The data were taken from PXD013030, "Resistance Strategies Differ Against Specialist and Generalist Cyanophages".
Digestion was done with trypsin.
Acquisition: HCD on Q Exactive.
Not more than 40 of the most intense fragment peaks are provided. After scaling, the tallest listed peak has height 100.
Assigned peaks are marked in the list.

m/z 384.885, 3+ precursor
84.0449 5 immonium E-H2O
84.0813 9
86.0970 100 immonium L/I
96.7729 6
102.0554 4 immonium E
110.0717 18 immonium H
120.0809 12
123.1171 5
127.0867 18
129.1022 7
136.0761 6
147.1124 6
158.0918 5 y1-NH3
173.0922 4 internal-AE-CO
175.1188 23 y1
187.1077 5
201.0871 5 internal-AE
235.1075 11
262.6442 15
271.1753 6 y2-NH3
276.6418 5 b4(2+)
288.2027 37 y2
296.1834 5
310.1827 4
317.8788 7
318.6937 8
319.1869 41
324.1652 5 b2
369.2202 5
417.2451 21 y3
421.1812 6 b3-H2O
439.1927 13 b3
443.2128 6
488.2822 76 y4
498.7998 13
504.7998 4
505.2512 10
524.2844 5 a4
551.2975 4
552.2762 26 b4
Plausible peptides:
1. HK[Carboxymethyl]DLIAEIR - 0.70